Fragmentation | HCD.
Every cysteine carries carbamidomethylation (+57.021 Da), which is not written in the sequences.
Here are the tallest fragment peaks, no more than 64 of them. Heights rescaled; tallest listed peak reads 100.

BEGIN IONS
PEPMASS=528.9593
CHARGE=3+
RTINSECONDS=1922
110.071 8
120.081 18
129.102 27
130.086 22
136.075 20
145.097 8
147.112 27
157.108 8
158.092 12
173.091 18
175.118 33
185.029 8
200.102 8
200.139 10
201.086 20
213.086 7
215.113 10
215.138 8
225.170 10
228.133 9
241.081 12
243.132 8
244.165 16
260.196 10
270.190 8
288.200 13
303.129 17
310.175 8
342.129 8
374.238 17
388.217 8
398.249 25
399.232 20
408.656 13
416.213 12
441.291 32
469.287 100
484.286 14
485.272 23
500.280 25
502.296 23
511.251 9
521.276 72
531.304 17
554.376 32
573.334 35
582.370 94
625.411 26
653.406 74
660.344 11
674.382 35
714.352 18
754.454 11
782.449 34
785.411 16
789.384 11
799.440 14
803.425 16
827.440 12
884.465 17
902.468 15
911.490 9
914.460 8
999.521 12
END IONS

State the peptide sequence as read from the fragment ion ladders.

The precursor has m/z 528.9593 and charge 3+, which gives a neutral mass of 1583.856 Da.

Beginning at water plus a proton (19.018), read the y ions from the C-terminus:
y1 147.112: +128.094 = K
y2 260.196: +113.084 = L/I
y3 374.238: +114.042 = N
y4 502.296: +128.058 = Q
y5 573.334: +71.038 = A
y6 674.382: +101.048 = T
y7 803.425: +129.043 = E
What remains between the final y ion and the whole peptide (MH+)? 781.44 = a gap (residues unknown)

Series: b; read from: N-terminus; start: a proton (1.007):
b2 270.190: +269.183 = a gap, perhaps L/I + R
b3 398.249: +128.059 = Q
b4 469.287: +71.038 = A
b5 582.370: +113.083 = L/I
b6 653.406: +71.036 = A
b7 782.449: +129.043 = E
b8 911.490: +129.041 = E

So far the sequence reads [gap 269.183]QALAEETAQNLK, with masses in place of the unread parts. Each L may be isoleucine.

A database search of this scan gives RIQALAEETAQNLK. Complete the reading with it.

269.183 Da is RI, whose residues add up to 269.185.
The peptide's calculated mass is 1583.863 Da.

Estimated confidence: 99%
Peaks accounted for: 469.287 (b_4) | 582.370 (b_5) | 653.406 (b_6) | 674.382 (y_6) | 573.334 (y_5) | 782.449 (b_7) | 441.291 (a_4) | 554.376 (a_5) | 129.102 (y_1-H2O) | 147.112 (y_1) | 625.411 (a_6) | 398.249 (b_3) | 485.272 (y_4-NH3) | 502.296 (y_4) | 130.086 (y_1-NH3) | 201.086 (int. AE) | 173.091 (int. TA) | 374.238 (y_3) | 803.425 (y_7) | 785.411 (y_7-H2O) | 484.286 (y_4-H2O) | 754.454 (a_7) | 200.139 (int. NL-CO) | 260.196 (y_2) | 228.133 (int. NL) | 911.490 (b_8) | 200.102 (int. QA) | 270.190 (b_2) | 914.460 (y_8-H2O) | 145.097 (int. TA-CO)